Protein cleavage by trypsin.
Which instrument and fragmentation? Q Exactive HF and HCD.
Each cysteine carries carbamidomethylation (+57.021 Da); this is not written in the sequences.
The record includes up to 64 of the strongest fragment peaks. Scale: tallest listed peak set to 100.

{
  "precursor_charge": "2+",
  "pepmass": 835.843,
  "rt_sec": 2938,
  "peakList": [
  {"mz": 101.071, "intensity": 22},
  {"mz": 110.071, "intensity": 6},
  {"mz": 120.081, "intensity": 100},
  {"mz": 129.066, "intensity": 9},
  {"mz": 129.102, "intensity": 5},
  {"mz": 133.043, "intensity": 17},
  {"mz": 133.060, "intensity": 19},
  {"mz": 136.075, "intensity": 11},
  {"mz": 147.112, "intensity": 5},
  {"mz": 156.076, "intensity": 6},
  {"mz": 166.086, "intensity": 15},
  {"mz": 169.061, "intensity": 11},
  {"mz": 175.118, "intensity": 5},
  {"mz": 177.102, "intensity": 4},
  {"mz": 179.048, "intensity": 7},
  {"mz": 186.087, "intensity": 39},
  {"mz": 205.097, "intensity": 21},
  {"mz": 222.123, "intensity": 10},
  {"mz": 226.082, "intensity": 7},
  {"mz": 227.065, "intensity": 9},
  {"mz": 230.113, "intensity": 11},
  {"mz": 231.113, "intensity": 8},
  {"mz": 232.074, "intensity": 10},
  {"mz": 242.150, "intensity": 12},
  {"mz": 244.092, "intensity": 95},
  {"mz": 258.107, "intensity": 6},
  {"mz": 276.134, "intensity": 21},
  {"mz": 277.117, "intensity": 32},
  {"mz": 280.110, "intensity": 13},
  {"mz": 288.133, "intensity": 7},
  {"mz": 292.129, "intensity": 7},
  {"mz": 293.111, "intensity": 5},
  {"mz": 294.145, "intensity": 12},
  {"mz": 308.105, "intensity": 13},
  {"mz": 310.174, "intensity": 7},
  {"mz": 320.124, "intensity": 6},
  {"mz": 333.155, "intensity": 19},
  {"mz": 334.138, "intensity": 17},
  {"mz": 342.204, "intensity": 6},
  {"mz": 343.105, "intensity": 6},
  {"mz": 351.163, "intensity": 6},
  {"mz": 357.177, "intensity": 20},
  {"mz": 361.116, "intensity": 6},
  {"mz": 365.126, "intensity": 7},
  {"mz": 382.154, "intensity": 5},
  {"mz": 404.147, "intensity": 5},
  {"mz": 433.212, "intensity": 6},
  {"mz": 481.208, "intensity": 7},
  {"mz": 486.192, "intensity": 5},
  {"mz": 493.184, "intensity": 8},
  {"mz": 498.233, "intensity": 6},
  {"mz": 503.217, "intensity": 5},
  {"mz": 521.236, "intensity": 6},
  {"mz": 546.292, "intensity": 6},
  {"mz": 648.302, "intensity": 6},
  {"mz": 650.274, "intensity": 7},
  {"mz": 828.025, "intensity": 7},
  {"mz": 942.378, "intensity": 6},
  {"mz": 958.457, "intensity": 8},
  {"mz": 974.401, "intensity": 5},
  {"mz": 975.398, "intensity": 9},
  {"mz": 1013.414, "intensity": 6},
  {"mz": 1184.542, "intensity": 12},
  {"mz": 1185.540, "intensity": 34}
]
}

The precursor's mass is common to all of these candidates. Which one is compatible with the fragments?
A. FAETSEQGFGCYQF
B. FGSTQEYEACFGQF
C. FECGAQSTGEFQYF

It is B, FGSTQEYEACFGQF. Matched b and y ions stand at 2 for A, 10 for B and 2 for C.

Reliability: firm, 99%
Annotated peaks: 120.081 [imm. F], 277.117 [y2-NH3], 101.071 [imm. Q], 276.134 [y2-H2O], 205.097 [b2], 333.155 [y3-H2O], 334.138 [y3-NH3], 133.043 [imm. C(cam)], 166.086 [y1], 294.145 [y2], 136.075 [imm. Y], 493.184 [internal-CFGQ], 365.126 [internal-CFG], 292.129 [b3], 481.208 [y4-NH3], 650.274 [b6], 521.236 [b5], 1013.414 [b9], 343.105 [internal-EAC-H2O], 361.116 [internal-EAC], 351.163 [y3], 942.378 [b8], 498.233 [y4], 503.217 [b5-H2O], 177.102 [a2]